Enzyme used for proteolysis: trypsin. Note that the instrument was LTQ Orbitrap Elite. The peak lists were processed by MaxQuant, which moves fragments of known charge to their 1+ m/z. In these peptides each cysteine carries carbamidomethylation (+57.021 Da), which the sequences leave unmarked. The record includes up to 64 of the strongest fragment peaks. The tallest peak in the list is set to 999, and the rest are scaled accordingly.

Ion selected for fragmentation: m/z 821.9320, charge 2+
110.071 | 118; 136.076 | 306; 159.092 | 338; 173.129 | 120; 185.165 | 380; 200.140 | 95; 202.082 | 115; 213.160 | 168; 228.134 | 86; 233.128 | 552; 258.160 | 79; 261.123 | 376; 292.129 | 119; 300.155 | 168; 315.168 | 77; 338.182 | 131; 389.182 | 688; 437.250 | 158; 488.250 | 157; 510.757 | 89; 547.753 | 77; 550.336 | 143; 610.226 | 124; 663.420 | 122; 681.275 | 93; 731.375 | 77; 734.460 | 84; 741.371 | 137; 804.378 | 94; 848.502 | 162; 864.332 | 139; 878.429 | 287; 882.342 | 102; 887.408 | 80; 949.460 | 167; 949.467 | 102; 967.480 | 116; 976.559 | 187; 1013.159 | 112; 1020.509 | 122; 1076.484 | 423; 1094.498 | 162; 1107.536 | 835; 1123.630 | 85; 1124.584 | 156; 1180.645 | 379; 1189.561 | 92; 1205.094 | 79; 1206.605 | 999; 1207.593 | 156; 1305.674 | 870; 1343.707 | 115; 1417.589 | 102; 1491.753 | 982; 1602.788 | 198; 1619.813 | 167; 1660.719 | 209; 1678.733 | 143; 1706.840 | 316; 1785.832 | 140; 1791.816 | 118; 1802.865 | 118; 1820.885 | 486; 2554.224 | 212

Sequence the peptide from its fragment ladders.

From precursor m/z 821.9320 and charge 2+, the neutral mass comes to 1641.849 Da.

Starting from water plus a proton (19.018), the y series reads from the C-terminus:
y2 338.182: +319.164 = tentatively R + Y, order unknown
y3 437.250: +99.068 = V
y4 550.336: +113.086 = L/I
y5 663.420: +113.084 = L/I
y6 734.460: +71.040 = A
y7 848.502: +114.042 = N
y8 976.559: +128.057 = Q
y9 1123.630: +147.071 = F
y10 1180.645: +57.015 = G
y11 1343.707: +163.062 = Y
Whole peptide (MH+) minus the last y ion: 299.15 = tentatively L/I + W, order unknown

From the N-terminus, the b series, with one proton (1.007) as its origin:
b 300.155: +299.148 = tentatively L/I + W, order unknown
b 1206.605: +906.450 = an unassigned stretch
b 1305.674: +99.069 = V
End of the b ladder to MH+ - H2O: 319.17 = tentatively R + Y, order unknown

What the steps support is <299.148>YGFQNALLV<319.164>; they leave the rest open. Each L may be isoleucine.

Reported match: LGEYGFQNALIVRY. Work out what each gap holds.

Gap 299.148 -> LGE (299.148)
Gap 319.164 -> RY (319.164)
Whole peptide: calculated 1641.851 Da, measured 1641.849.

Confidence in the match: 0.99
Annotated peaks: 1206.605 b11; 1305.674 b12; 1180.645 y10; 136.076 imm Y; 976.559 y8; 300.155 b3; 848.502 y7; 437.250 y3; 550.336 y4; 338.182 y2; 663.420 y5; 1343.707 y11; 1123.630 y9; 734.460 y6